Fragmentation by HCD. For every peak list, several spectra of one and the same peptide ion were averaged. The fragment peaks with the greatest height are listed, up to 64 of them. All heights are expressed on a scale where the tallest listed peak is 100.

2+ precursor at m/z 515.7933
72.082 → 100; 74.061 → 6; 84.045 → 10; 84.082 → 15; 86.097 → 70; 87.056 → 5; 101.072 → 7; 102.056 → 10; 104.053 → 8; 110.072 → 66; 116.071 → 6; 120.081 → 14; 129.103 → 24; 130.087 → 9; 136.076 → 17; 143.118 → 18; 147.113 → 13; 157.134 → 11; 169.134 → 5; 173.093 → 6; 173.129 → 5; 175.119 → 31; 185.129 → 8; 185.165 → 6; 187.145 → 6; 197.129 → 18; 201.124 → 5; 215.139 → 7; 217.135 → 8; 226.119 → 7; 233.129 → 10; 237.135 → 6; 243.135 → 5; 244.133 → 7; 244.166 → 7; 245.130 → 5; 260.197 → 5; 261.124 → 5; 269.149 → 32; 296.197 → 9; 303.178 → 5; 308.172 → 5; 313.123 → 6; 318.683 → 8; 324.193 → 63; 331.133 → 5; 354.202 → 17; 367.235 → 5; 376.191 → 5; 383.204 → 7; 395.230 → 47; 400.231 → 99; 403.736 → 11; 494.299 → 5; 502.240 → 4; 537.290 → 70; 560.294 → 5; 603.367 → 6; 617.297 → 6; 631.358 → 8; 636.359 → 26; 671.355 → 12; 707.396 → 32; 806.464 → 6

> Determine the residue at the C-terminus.
Arginine [R].

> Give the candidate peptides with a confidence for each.
E[Glu->pyro-Glu]IVAVHPQR
ID confidence: 99%

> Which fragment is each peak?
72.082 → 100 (immonium V); 74.061 → 6 (none); 84.045 → 10 (a1); 84.082 → 15 (none); 86.097 → 70 (immonium L/I); 87.056 → 5 (none); 101.072 → 7 (immonium Q); 102.056 → 10 (none); 104.053 → 8 (none); 110.072 → 66 (immonium H); 116.071 → 6 (none); 120.081 → 14 (none); 129.103 → 24 (none); 130.087 → 9 (none); 136.076 → 17 (none); 143.118 → 18 (none); 147.113 → 13 (none); 157.134 → 11 (none); 169.134 → 5 (none); 173.093 → 6 (none); 173.129 → 5 (none); 175.119 → 31 (y1); 185.129 → 8 (none); 185.165 → 6 (none); 187.145 → 6 (none); 197.129 → 18 (a2); 201.124 → 5 (none); 215.139 → 7 (none); 217.135 → 8 (none); 226.119 → 7 (internal-PQ); 233.129 → 10 (none); 237.135 → 6 (internal-VH); 243.135 → 5 (none); 244.133 → 7 (none); 244.166 → 7 (none); 245.130 → 5 (none); 260.197 → 5 (none); 261.124 → 5 (none); 269.149 → 32 (y4²⁺); 296.197 → 9 (a3); 303.178 → 5 (y2); 308.172 → 5 (internal-AVH); 313.123 → 6 (none); 318.683 → 8 (y5²⁺); 324.193 → 63 (b3); 331.133 → 5 (none); 354.202 → 17 (y6²⁺); 367.235 → 5 (a4); 376.191 → 5 (none); 383.204 → 7 (y3-NH3); 395.230 → 47 (b4); 400.231 → 99 (y3); 403.736 → 11 (y7²⁺); 494.299 → 5 (b5); 502.240 → 4 (none); 537.290 → 70 (y4); 560.294 → 5 (none); 603.367 → 6 (a6); 617.297 → 6 (none); 631.358 → 8 (b6); 636.359 → 26 (y5); 671.355 → 12 (none); 707.396 → 32 (y6); 806.464 → 6 (y7)

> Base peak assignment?
m/z 72.082 corresponds to immonium V, i.e. the immonium ion of valine.

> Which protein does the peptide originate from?
Bifunctional protein GlmU (glmU, P0ACC7), residues 211 to 219.

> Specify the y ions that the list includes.
y1, y2, y3, y4, y5, y6 and y7.